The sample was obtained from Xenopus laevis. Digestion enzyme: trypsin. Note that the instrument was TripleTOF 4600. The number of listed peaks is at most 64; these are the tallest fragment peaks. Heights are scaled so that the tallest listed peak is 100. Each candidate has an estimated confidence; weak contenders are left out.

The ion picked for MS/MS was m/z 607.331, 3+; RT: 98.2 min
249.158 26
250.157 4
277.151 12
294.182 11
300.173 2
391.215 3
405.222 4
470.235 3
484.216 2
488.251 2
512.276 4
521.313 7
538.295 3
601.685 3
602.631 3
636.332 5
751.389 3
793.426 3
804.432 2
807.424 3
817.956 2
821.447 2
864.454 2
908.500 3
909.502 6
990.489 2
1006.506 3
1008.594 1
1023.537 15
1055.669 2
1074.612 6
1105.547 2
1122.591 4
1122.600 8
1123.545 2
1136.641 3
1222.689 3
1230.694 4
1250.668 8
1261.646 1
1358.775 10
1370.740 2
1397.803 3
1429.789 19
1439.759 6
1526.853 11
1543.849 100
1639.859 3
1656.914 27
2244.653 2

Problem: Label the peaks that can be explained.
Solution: 1543.849 -> y13+, 1656.914 -> y14+, 249.158 -> a2+, 1429.789 -> y12+, 277.151 -> b2+, 294.182 -> y2+, 1358.775 -> y11+, 521.313 -> y4+, 636.332 -> y5+, 405.222 -> y3-NH3+, 1230.694 -> y10+, 864.454 -> y7+

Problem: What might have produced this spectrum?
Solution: YLNAQRPLLDDVQFK
Confidence: 99%
Lower-ranked matches: -

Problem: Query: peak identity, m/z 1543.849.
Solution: The ion y13+ accounts for m/z 1543.849: the last 13 residues (NAQRPLLDDVQFK), charge 1+.

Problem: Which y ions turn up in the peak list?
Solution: y2, y4, y5, y7, y10, y11, y12, y13 and y14.

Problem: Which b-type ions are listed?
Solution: b2.

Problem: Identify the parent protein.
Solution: Carnitine O-palmitoyltransferase 2, mitochondrial (cpt2, Q7ZXE1), residues 66 to 80; it is shared, with other genes numbering 1.